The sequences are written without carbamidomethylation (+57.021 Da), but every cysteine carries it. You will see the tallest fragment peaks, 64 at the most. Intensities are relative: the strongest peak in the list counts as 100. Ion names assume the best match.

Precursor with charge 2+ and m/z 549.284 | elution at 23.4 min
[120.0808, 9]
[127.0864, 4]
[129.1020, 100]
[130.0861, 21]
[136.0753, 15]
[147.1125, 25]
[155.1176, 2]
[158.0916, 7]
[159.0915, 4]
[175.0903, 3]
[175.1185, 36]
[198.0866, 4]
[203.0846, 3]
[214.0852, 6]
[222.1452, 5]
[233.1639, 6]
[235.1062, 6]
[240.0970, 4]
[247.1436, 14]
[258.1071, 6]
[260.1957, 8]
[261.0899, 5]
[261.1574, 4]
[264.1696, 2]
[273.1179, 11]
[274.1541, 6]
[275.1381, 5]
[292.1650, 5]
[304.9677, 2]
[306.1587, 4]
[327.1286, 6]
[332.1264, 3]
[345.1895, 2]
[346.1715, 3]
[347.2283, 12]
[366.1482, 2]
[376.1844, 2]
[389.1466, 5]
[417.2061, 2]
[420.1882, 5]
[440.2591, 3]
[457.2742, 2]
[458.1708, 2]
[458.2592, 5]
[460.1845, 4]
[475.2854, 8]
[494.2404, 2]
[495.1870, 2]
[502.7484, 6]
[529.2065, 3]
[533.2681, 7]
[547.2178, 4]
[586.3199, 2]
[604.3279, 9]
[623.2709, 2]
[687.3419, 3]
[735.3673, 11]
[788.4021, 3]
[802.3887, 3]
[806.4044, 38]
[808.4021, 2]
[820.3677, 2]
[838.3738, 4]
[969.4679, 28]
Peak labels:
m/z 147.1125: y_1 +K
m/z 260.1957: y_2 +I
m/z 347.2283: y_3 +S
m/z 475.2854: y_4 +Q
m/z 604.3279: y_5 +E
m/z 735.3673: y_6 +M
m/z 806.4044: y_7 +A
m/z 969.4679: y_8 +Y
m/z 292.1650: b_2 +KY
m/z 494.2404: b_4 +AM
m/z 838.3738: b_7 +EQS
m/z 129.1020: y_1-H2O
m/z 130.0861: y_1-NH3
m/z 457.2742: y_4-H2O
m/z 458.2592: y_4-NH3
m/z 586.3199: y_5-H2O
m/z 788.4021: y_7-H2O
m/z 274.1541: b_2-H2O
m/z 275.1381: b_2-NH3
m/z 345.1895: b_3-H2O
m/z 346.1715: b_3-NH3
m/z 820.3677: b_7-H2O
m/z 264.1696: a_2
m/z 175.0903: int(AM-CO)
m/z 203.0846: int(AM)
m/z 235.1062: int(YA)
m/z 240.0970: int(EQ-H2O)
m/z 258.1071: int(EQ)
m/z 261.0899: int(ME)
m/z 332.1264: int(AME)
m/z 366.1482: int(YAM)
m/z 389.1466: int(MEQ)
m/z 460.1845: int(AMEQ)
m/z 495.1870: int(YAME)
m/z 136.0753: imm. Y
Call: KYAMEQSIK
Certainty: 99%
Modified residues: none | Elemental formula: C48H80N12O15S | Theoretical neutral mass: 1096.5587 Da | Explained intensity: 68% | From protein: Poly(U)-binding-splicing factor PUF60 (Puf60, Q3UEB3) | Neutral mass: 1096.553 Da | Stretches of unproven order: none

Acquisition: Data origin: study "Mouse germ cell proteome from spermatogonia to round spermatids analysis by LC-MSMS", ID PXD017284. The sample was prepared from Mus musculus. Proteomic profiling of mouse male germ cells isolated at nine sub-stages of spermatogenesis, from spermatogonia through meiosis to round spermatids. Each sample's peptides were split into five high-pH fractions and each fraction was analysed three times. Sample conditions: material: male germ cells; fraction: fraction 2. Peptides were generated by digestion with trypsin. MS2 spectra: HCD, acquired on Q Exactive HF.